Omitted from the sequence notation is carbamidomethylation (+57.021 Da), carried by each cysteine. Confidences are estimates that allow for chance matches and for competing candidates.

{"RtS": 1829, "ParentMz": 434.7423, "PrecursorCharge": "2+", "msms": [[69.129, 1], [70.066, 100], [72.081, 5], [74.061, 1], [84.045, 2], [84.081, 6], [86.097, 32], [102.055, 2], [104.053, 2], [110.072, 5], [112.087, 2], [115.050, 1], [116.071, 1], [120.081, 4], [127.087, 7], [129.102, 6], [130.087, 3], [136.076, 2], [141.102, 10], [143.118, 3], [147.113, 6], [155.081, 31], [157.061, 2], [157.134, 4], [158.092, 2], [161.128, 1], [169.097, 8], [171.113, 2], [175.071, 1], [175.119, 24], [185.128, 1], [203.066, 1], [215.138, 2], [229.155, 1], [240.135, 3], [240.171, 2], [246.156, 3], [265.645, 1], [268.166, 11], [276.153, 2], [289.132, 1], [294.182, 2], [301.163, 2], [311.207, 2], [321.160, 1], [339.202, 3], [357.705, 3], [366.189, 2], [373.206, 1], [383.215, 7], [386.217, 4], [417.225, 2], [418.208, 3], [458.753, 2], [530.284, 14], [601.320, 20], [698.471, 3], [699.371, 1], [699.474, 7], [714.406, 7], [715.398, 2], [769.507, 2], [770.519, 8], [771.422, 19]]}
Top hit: PGIAFAHR, probability 0.50 or PGAIFAHR, probability 0.25 or something else, probability 0.25
Observed mass: 867.470 Da
Fragment annotation, taking the likeliest candidate:
| m/z | ion |
|---|---|
| 70.07 | Imm-P |
| 86.10 | Imm-L/I |
| 155.08 | b2 |
| 175.12 | y1 |
| 601.32 | y5 |
| 771.42 | y7 |
| 530.28 | y4 |
| 268.17 | b3 |
| 714.41 | y6 |
| 383.22 | y3 |
| 127.09 | a2 |
| 110.07 | Imm-H |
| 157.13 | internal IA-CO |
| 386.22 | y7(2+) |
| 120.08 | Imm-F |
| 357.71 | y6(2+) |
| 339.20 | b4 |
| 143.12 | internal GI-CO |
| 301.16 | y5(2+) |
| 311.21 | a4 |
| 171.11 | internal GI |
| 240.17 | a3 |
| 158.09 | y1-NH3 |
| 112.09 | Imm-R-NH3 |
| 366.19 | y3-NH3 |
| 185.13 | internal IA |
| 265.65 | y4(2+) |

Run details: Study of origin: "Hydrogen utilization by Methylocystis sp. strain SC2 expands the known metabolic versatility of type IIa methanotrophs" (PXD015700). In terms of species, the sample is from Methylocystis hydrogenophila. Conditions of this sample: strain: SC2; material: cells. Proteins were proteolysed with trypsin. The instrument was Q Exactive.